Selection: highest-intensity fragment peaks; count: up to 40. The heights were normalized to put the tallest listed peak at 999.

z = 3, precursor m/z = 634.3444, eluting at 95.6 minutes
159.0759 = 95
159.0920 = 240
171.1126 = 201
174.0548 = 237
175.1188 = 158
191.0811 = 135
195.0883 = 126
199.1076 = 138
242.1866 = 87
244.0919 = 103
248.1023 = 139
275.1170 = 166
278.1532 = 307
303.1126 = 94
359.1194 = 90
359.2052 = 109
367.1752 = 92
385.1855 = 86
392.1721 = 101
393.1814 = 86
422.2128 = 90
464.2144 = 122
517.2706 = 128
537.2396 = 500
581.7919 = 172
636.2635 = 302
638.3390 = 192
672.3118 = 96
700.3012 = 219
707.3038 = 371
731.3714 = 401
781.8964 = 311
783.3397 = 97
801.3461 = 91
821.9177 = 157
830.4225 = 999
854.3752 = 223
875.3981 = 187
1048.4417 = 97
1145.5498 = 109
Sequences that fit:
1) LKPTWIEFWQGRPSR (confidence 99%)
Formula: C90H133N25O21
Error: +0.3 ppm
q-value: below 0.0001
Source protein: Pyridoxine/pyridoxamine 5'-phosphate oxidase (pdxH, Q1LK07)
Position in protein: 176-190
Protein's organism: Cupriavidus metallidurans
Order not fixed by the main ion series: L1-K2, F8-R12, P13-S14
Annotated peaks:
175.1188,y1
359.2052,y3
517.2706,y8^2
581.7919,y9^2
638.3390,y10^2
731.3714,y11^2
781.8964,y12^2
830.4225,y13^2
242.1866,b2
278.1532,y5-NH3^2
1145.5498,y9-NH3
821.9177,y13-NH3^2
171.1126,int(PT-CO)
199.1076,int(PT)
367.1752,int(PTW-H2O)
385.1855,int(PTW)
159.0920,immonium W

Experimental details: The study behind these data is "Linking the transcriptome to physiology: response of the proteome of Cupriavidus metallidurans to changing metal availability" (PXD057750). The sample originates from Cupriavidus metallidurans CH34. Experimental condition: medium: Tris-buffered mineral salt medium with sodium gluconate. For digestion, trypsin was used. Instrument: Orbitrap Exploris 480, HCD.